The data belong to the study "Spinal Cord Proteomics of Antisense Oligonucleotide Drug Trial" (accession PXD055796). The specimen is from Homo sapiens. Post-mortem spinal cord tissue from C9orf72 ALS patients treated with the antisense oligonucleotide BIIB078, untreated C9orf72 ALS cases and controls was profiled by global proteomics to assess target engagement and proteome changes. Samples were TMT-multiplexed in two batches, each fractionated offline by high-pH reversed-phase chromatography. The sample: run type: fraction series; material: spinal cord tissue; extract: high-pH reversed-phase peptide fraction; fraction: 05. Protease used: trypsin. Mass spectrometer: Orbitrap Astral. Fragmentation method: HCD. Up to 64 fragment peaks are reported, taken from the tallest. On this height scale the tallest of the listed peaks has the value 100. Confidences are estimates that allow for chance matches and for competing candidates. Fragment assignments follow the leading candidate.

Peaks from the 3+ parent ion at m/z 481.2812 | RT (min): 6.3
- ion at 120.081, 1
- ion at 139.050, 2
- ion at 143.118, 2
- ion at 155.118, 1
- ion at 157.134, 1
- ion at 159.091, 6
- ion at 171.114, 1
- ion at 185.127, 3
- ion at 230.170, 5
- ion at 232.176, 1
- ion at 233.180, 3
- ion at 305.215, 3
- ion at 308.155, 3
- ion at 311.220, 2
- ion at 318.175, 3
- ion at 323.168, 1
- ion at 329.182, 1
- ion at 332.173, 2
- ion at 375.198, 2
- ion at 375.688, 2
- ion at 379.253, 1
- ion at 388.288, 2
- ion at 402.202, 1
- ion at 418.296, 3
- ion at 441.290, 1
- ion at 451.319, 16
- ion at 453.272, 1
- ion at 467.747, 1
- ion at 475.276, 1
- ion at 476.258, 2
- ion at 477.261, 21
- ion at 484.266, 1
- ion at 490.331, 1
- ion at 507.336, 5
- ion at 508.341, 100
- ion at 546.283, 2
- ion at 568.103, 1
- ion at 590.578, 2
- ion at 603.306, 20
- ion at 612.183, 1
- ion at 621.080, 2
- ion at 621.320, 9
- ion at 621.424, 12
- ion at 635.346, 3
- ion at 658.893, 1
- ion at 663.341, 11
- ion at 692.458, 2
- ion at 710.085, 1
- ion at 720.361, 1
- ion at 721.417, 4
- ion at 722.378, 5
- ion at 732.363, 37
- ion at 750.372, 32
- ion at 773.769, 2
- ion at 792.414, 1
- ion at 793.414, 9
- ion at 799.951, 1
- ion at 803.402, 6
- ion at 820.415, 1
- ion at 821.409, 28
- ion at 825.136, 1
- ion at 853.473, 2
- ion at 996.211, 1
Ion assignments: 451.32 [y1], 508.34 [y2], 621.42 [y3], 311.22 [y3^2], 692.46 [y4], 477.26 [b2], 663.34 [b3], 750.37 [b4], 821.41 [b5], 490.33 [y2-18], 732.36 [b4-18], 803.40 [b5-18], 635.35 [a3], 722.38 [a4], 793.41 [a5], 475.28 [prec-18^3], 721.42 [prec^2], 143.12 [internal LG-28], 157.13 [internal AL-28], 171.11 [internal LG], 185.13 [internal AL], 329.18 [internal SALG], 159.09 [imm. W], 305.22 [intact tag]
First choice: (+304.21)-GDWSALGK(+304.21), probability 0.99
Molecular formula: C53[13C]14H106N12[15N]4O18
Precursor mass error: -0.3 ppm
Matched intensity: 76%
Cleavages seen: 6 of 7
Taxon: Homo sapiens
Precursor neutral mass: 1440.822 Da
Stretches of unproven order: G1-D2